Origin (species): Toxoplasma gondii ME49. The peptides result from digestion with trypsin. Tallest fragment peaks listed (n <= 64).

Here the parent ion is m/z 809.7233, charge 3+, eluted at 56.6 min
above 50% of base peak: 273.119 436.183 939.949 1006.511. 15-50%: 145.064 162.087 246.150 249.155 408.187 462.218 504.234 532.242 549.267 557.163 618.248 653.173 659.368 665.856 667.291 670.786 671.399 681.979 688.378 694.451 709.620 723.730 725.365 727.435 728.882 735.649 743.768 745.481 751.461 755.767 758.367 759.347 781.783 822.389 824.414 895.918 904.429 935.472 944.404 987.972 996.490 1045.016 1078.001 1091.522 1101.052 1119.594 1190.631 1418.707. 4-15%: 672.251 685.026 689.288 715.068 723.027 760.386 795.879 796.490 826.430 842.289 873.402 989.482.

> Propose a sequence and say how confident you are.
{"SGQYIAC(+57.02)GATNNAIALYHFEAR": "99%"}

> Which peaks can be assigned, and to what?
273.119 -> b3 | 408.187 -> a4 | 436.183 -> b4 | 532.242 -> b5-NH3 | 549.267 -> b5 | 760.386 -> y13(2+) | 822.389 -> y6 | 824.414 -> y15(2+) | 895.918 -> y16-NH3(2+) | 904.429 -> y16(2+) | 935.472 -> y7 | 939.949 -> y17(2+) | 987.972 -> y18-NH3(2+) | 989.482 -> y8-NH3 | 996.490 -> y18(2+) | 1006.511 -> y8 | 1119.594 -> y9 | 1190.631 -> y10 | 1418.707 -> y12

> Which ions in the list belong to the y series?
y6, y7, y8, y9, y10, y12, y13, y15, y16, y17 and y18.

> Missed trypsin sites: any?
No.

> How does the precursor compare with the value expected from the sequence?
The theoretical value, m/z 809.7219, yields a relative error of +1.8 ppm.